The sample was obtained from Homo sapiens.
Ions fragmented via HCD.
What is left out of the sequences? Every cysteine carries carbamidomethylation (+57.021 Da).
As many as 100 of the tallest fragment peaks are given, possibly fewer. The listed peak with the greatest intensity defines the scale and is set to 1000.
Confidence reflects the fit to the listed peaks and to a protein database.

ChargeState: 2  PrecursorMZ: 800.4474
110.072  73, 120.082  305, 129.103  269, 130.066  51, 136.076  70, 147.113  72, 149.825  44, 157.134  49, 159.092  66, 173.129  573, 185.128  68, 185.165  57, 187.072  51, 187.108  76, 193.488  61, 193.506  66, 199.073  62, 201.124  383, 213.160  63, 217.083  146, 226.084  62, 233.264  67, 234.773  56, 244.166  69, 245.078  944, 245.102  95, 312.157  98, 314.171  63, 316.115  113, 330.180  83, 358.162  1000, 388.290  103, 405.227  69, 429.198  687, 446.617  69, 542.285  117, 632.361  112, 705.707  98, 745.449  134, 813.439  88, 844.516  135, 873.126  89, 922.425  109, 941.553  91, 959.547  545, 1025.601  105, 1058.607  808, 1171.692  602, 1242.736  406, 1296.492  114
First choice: DELALVDVLEDKLK
Match probability: 50%
Not ruled out: DELALVDVIEDKLK (prob. 50%)
Leucine and isoleucine cannot be told apart here.
Precursor neutral mass: 1598.880 Da
Assignments under the best match: 129.103 -> y1-H2O, 147.113 -> y1, 157.134 -> internal LA-CO, 185.128 -> internal LA, 185.165 -> internal LV-CO, 213.160 -> internal LV, 217.083 -> a2, 245.078 -> b2, 314.171 -> internal ELA, 358.162 -> b3, 388.290 -> y3, 429.198 -> b4, 542.285 -> b5, 632.361 -> y5, 745.449 -> y6, 844.516 -> y7, 959.547 -> y8, 1058.607 -> y9, 1171.692 -> y10, 1242.736 -> y11